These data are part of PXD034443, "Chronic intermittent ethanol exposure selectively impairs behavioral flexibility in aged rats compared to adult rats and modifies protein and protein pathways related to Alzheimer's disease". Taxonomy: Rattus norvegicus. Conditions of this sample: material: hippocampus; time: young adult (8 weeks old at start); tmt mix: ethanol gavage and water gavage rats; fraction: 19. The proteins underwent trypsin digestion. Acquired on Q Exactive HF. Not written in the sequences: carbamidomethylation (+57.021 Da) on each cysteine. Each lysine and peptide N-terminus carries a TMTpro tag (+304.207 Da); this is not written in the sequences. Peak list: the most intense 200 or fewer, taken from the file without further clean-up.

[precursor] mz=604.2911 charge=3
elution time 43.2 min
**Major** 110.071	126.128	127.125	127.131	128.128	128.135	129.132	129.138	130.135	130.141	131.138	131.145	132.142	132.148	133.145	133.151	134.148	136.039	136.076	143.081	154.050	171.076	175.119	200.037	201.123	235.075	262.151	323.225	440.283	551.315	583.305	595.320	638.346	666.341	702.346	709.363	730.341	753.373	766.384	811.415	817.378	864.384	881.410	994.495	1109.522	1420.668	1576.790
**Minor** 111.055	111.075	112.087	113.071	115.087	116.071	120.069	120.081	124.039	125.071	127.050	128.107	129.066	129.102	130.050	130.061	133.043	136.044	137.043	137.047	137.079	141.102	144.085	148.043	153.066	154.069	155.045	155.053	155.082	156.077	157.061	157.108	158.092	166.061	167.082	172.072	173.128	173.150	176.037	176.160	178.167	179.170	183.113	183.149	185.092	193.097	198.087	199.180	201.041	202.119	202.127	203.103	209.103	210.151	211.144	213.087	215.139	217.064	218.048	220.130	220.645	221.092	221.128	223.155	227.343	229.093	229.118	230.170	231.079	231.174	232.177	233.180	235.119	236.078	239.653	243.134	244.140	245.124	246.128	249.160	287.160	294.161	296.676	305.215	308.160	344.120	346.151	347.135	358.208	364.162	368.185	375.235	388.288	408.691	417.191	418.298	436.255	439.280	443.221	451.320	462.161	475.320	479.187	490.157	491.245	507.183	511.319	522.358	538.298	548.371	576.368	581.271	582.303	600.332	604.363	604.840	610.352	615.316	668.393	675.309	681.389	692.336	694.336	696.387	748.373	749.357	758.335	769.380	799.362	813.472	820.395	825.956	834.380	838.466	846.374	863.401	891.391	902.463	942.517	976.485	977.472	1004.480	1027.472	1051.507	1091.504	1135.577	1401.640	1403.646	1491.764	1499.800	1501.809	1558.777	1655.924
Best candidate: SM(+15.99)YDLDGNGYISR
Certainty: 99%
Calculated monoisotopic mass: 1809.8528 Da | Precursor error: -0.7 ppm | Bond coverage: 10 of 12 | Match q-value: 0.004 | Measured neutral mass: 1809.851 Da | Peptide ends: one end was not made by the enzyme
Peaks accounted for:
766.38	y7+
881.41	y8+
126.13	tag reporter
127.13	tag reporter
128.13	tag reporter
131.14	tag reporter
130.14	tag reporter
131.15	tag reporter
127.13	tag reporter
129.13	tag reporter
129.14	tag reporter
128.14	tag reporter
132.14	tag reporter
134.15	tag reporter
130.14	tag reporter
132.15	tag reporter
133.15	tag reporter
753.37	b4-CH4SO+
133.15	tag reporter
817.38	b4+
994.50	y9+
595.32	y5+
175.12	y1+
638.35	b3-CH4SO+
1109.52	y10+
702.35	b3+
262.15	y2+
709.36	y6+
136.08	imm(Y)
864.38	y8-NH3+
305.22	intact tag
375.24	y3+
245.12	y2-NH3+
749.36	y7-NH3+
863.40	y8-H2O+
538.30	y4+
158.09	y1-NH3+
692.34	y6-NH3+
799.36	b4-H2O+
344.12	int(DGNG)
358.21	y3-NH3+
748.37	y7-H2O+
1091.50	y10-H2O+
112.09	imm(R-NH3)
976.49	y9-H2O+
977.47	y9-NH3+
229.09	int(GNG)
244.14	y2-H2O+
137.08	imm(Y) 13C
246.13	y2-NH3+ 13C
157.11	y1-H2O+
1027.47	b6-H2O+